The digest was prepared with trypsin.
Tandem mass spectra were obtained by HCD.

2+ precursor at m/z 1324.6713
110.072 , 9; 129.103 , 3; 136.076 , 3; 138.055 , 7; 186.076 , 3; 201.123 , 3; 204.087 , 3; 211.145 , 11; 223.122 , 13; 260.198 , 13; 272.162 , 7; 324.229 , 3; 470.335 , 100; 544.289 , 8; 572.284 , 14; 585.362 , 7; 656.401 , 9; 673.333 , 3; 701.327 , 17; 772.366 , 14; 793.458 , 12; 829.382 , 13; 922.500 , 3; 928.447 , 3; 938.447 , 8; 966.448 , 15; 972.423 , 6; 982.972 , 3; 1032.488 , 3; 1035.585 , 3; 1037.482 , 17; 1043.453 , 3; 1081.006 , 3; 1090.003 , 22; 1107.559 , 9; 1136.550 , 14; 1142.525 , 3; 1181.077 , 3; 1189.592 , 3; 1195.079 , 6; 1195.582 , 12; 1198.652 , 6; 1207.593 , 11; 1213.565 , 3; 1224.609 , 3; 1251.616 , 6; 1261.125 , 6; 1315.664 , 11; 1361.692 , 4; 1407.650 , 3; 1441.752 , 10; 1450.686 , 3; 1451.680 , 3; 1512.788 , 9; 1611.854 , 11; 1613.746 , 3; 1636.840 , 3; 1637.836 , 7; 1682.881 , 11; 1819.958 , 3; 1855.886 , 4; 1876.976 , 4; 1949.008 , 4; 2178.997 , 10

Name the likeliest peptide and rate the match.
TVAYHEAGHAVAGWYLEHADPLLK
Probability: 99%
Competing matches: none

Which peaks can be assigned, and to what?
260.198 [y2 +LK]; 470.335 [y4 +PL]; 585.362 [y5 +D]; 656.401 [y6 +A]; 793.458 [y7 +H]; 922.500 [y8 +E]; 1035.585 [y9 +L]; 1198.652 [y10 +Y]; 1441.752 [y12 +GW]; 1512.788 [y13 +A]; 1611.854 [y14 +V]; 1682.881 [y15 +A]; 1819.958 [y16 +H]; 1876.976 [y17 +G]; 1107.559 [y20²⁺ +HEA]; 1224.609 [y22²⁺ +AY]; 201.123 [b2 +TV]; 272.162 [b3 +A]; 572.284 [b5 +YH]; 701.327 [b6 +E]; 772.366 [b7 +A]; 829.382 [b8 +G]; 966.448 [b9 +H]; 1037.482 [b10 +A]; 1136.550 [b11 +V]; 1207.593 [b12 +A]; 1450.686 [b14 +GW]; 1613.746 [b15 +Y]; 1855.886 [b17 +LE]; 928.447 [b17²⁺]; 1032.488 [b19²⁺ +HA]; 2178.997 [b20 +D]; 1090.003 [b20²⁺]; 1195.079 [b22²⁺ +PL]; 1251.616 [b23²⁺ +L]; 129.103 [y1-H2O]; 1189.592 [b12-H2O]; 1081.006 [b20-H2O²⁺]; 544.289 [a5]; 673.333 [a6]; 938.447 [a9]; 1315.664 [precursor-H2O²⁺]; 211.145 [PL internal]; 324.229 [PLL internal]; 110.072 [imm H]; 136.076 [imm Y]; 1195.582 [b22²⁺ 13C]; 1451.680 [b14 13C]